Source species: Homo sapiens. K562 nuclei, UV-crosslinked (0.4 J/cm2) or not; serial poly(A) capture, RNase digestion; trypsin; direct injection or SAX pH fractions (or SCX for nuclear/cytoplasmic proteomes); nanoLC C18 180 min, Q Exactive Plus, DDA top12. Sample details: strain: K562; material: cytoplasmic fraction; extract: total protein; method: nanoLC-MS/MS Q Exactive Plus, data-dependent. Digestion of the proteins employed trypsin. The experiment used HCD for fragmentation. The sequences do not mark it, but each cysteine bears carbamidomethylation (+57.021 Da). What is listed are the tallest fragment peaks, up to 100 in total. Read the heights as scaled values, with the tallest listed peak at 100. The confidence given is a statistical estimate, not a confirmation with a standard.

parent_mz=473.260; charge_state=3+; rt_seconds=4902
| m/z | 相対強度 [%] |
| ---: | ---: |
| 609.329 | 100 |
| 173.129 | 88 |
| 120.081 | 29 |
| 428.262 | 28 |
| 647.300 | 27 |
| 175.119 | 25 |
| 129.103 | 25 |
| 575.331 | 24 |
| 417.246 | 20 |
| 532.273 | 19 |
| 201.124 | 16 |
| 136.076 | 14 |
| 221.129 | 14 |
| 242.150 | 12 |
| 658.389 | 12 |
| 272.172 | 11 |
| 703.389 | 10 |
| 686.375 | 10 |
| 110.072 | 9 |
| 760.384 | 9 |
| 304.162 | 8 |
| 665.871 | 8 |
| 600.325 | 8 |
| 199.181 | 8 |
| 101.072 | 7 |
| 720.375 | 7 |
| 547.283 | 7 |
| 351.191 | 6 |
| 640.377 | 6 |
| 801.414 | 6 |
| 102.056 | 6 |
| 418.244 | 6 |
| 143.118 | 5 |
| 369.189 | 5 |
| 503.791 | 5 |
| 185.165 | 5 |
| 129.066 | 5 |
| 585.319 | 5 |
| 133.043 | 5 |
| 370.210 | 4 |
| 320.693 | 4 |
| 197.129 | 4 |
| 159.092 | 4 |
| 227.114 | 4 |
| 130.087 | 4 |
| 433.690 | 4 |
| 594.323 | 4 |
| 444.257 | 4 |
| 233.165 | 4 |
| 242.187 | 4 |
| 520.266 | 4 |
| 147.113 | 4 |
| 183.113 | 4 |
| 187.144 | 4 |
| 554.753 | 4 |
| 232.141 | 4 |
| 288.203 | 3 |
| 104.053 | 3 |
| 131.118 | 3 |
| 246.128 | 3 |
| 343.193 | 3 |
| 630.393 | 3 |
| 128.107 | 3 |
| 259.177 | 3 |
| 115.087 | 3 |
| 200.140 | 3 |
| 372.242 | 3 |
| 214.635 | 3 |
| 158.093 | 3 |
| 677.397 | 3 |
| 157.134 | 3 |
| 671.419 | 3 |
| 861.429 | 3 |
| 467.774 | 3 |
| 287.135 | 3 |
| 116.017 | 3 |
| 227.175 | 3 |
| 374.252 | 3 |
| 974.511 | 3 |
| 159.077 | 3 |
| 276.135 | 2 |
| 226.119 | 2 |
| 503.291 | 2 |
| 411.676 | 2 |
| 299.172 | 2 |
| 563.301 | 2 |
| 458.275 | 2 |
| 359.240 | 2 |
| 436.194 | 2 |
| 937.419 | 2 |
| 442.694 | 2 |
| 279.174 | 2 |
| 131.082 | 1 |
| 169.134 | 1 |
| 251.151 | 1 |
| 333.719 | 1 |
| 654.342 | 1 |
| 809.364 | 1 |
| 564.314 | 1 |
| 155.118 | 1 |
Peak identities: immonium E = 102.056, y(1)-NH3 = 158.093, a(2) = 173.129, y(1) = 175.119, b(2)-H2O = 183.113, b(2) = 201.124, b(5)²⁺ = 279.174, y(2)-NH3 = 287.135, y(2) = 304.162, b(6)-H2O²⁺ = 320.693, y(3) = 417.246, b(4) = 444.257, int(SRLT) = 458.275, y(4) = 532.273, y(10)-H2O²⁺ = 600.325, y(10)²⁺ = 609.329, a(6) = 630.393, b(6)-H2O = 640.377, y(5) = 647.300, b(6) = 658.389, y(11)²⁺ = 665.871, y(6) = 760.384, y(7) = 861.429, y(8) = 974.511
Top candidate: SLSRLTLDDIER 99%
PTMs: none | Calculated mass: 1416.7573 Da | Matched intensity: 48% | Order not shown by the fragments: S3-R4